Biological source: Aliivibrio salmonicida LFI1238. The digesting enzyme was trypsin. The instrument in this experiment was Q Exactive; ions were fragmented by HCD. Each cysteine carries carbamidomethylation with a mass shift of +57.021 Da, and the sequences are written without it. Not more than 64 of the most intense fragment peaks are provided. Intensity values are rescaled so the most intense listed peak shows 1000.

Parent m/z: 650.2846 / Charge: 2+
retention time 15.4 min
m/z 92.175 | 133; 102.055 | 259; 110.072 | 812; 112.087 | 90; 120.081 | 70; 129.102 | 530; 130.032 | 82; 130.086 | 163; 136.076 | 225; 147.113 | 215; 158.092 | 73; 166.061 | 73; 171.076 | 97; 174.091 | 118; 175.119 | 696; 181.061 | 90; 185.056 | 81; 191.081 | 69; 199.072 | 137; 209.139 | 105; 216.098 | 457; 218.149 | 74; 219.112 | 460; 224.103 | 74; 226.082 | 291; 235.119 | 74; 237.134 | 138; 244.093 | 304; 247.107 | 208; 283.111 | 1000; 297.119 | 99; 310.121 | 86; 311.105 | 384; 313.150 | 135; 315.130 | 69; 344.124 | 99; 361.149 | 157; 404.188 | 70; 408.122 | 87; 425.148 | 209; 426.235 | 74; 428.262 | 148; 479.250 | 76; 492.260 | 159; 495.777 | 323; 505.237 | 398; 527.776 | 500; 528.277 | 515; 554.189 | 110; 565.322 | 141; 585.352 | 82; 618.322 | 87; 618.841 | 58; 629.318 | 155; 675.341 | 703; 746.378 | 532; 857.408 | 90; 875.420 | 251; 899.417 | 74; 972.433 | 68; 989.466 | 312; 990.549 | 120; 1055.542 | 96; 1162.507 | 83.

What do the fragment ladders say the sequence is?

In neutral form, the 2+ precursor at m/z 650.2846 has a mass of 1298.555 Da.

The y series is read from the C-terminus and starts from water plus a proton (19.018):
y1 175.119: +156.101 = R
y3 404.188: +229.069 = a gap, perhaps D + N
y4 505.237: +101.049 = T
y5 618.322: +113.085 = L/I
y6 675.341: +57.019 = G
y7 746.378: +71.037 = A
y8 875.420: +129.042 = E
y9 989.466: +114.046 = N
Whole peptide (MH+) minus the last y ion: 310.10 = a gap, perhaps M(+15.99) + Y

Series: b; read from: N-terminus; start: a proton (1.007):
b2 311.105: +310.098 = a gap, perhaps M(+15.99) + Y
b3 425.148: +114.043 = N
b4 554.189: +129.041 = E

What the steps support is [gap 310.098]NEAGLT[gap 229.069]R; they leave the rest open. Any L could be I.

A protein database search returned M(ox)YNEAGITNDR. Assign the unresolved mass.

310.098 = M(ox)Y (calculated 310.099)
229.069 = ND (calculated 229.070)
Total: 1298.556 Da calculated, 1298.555 Da from the precursor.

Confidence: near certain
Interpreted peaks:
102.055 → immonium E
112.087 → immonium R-NH3
136.076 → immonium Y
158.092 → y1-NH3+
175.119 → y1+
247.107 → b2-CH4SO+
283.111 → a2+
297.119 → int. NEA-H2O
311.105 → b2+
315.130 → int. NEA
361.149 → b3-CH4SO+
404.188 → y3+
408.122 → b3-NH3+
425.148 → b3+
505.237 → y4+
554.189 → b4+
618.322 → y5+
675.341 → y6+
746.378 → y7+
857.408 → y8-H2O+
875.420 → y8+
972.433 → y9-NH3+
989.466 → y9+